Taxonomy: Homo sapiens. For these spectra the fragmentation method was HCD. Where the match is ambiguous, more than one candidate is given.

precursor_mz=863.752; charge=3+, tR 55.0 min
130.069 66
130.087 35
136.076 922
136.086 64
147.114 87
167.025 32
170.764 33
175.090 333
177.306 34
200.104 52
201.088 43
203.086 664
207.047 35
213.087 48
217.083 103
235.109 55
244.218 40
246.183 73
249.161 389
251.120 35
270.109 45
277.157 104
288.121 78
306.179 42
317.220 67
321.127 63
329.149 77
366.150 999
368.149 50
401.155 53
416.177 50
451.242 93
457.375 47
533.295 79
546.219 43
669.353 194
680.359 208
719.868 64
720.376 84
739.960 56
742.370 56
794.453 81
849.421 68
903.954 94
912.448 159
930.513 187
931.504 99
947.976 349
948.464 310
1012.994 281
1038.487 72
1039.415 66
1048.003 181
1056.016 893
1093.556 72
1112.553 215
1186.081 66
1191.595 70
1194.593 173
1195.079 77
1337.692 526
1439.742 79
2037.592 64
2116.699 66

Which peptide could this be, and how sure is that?
MAYISEAQEQTPFYHLFSEAVK [confident]

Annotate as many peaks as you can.
y1 147.114; y2 246.183; y3 317.220; y5 533.295; y6 680.359; y8 930.513; y9 1093.556; y11 1337.692; y11(2+) 669.353; y12(2+) 719.868; y15(2+) 912.448; y16(2+) 947.976; y18(2+) 1056.016; y19(2+) 1112.553; b2 203.086; b3 366.150; y1-NH3 130.087; y15-NH3(2+) 903.954; a2 175.090; int AQ 200.104; int EA 201.088; int SE 217.083; int AY 235.109; int YI-CO 249.161; int SEA-H2O 270.109; int YI 277.157; int SEA 288.121; int EAQ 329.149; int SEAQ 416.177; imm. Y 136.076; y12(2+)+i 720.376

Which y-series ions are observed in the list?
y1, y2, y3, y5, y6, y8, y9, y11, y12, y15, y16, y18 and y19.